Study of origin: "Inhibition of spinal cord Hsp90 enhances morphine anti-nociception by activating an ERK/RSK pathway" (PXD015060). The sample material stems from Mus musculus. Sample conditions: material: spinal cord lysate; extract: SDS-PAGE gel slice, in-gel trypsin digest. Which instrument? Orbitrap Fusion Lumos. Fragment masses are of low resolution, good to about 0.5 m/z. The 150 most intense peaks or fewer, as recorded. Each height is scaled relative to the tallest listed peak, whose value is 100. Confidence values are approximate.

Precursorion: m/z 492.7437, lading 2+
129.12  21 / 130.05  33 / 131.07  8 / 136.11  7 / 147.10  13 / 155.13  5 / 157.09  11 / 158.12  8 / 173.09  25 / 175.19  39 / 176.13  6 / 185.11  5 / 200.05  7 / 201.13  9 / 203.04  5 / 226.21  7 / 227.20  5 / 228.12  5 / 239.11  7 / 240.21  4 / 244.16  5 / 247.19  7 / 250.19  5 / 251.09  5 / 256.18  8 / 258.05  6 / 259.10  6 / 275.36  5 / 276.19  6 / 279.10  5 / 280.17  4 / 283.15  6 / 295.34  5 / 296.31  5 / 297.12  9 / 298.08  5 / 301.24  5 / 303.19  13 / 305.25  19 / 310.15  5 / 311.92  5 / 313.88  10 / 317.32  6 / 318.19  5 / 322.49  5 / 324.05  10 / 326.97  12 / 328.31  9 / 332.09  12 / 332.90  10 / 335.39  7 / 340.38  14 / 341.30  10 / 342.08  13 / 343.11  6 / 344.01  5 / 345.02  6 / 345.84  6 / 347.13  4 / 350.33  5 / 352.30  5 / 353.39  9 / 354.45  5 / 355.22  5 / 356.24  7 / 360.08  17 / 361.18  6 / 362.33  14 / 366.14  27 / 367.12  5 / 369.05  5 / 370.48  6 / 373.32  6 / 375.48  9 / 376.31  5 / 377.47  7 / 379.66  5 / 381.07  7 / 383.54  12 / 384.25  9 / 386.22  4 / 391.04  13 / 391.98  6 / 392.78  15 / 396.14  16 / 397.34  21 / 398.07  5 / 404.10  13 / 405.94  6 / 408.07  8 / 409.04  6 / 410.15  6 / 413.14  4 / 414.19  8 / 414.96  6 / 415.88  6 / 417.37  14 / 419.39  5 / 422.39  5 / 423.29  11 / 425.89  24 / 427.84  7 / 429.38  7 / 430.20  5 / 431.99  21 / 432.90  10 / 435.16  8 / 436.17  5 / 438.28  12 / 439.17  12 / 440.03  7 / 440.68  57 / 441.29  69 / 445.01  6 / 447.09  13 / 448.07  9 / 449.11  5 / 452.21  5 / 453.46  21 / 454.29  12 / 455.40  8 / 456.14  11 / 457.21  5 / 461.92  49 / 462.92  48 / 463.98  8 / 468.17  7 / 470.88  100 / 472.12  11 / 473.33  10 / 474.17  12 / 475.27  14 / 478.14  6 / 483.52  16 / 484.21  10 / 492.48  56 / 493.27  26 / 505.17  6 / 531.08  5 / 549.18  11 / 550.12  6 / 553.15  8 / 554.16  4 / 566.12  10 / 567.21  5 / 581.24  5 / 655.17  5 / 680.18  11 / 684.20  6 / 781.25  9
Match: EAKT(ph)LGTGK
Certainty: 80%
Measured neutral mass: 983.473 Da
Marked peaks: 147.10: y1, 305.25: y3, 362.33: y4, 475.27: y5, 201.13: b2, 781.25: b7, 129.12: y1-H2O, 173.09: a2, 301.24: a3